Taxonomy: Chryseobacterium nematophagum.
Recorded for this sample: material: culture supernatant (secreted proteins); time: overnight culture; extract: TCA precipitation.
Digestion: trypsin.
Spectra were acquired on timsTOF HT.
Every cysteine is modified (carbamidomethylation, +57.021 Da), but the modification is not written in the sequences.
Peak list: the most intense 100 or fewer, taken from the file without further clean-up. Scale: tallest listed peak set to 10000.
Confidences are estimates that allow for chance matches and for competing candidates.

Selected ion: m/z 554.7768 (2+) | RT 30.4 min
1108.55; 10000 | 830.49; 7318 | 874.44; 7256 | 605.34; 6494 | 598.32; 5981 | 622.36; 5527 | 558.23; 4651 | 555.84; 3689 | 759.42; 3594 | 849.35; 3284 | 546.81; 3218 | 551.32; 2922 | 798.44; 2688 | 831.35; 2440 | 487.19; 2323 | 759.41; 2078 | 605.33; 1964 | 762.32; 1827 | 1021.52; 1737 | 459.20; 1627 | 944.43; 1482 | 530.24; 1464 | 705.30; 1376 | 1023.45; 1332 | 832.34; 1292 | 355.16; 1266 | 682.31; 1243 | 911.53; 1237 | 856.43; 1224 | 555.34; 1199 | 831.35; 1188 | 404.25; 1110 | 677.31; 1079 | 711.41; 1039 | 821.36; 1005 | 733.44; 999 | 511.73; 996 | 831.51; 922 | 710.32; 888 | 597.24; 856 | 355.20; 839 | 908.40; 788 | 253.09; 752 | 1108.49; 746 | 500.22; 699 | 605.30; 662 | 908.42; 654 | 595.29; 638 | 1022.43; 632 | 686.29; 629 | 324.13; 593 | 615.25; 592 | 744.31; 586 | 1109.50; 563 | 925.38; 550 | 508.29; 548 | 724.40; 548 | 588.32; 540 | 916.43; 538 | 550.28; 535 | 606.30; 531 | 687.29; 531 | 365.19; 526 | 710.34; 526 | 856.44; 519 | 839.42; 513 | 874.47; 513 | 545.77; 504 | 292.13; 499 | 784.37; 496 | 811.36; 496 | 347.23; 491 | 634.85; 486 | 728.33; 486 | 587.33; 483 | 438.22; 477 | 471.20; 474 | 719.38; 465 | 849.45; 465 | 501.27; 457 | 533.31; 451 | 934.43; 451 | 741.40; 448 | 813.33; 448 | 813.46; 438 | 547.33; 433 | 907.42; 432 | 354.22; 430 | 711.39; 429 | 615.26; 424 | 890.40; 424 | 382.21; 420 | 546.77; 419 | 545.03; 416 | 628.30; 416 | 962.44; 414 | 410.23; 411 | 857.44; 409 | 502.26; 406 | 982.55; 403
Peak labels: int. FGS at 292.13; int. DHA at 324.13; y3 at 347.23; y4 at 404.25; a4 at 459.20; int. FDHA at 471.20; b4 at 487.19; y9-H2O++ at 502.26; a5 at 530.24; y5-H2O at 533.31; precursor-H2O++ at 545.77; y5 at 551.32; b5 at 558.23; y6-NH3 at 605.33; y6 at 622.36; a6 at 677.31; b6 at 705.30; y7-H2O at 741.40; b7-H2O at 744.31; y7 at 759.42; b7 at 762.32; a8 at 821.36; b8-H2O at 831.35; b8 at 849.35; y8-H2O at 856.43; y8-H2O iso1 at 857.44; y8 at 874.44; b9-H2O at 944.43; b9 at 962.44; y9 at 1021.52; precursor at 1108.55
ID: SFDHAFGSLK (prob. 99%)
Formula: C51H73N13O15
Mass error: +3.7 ppm
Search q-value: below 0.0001
Observed mass: 1107.539 Da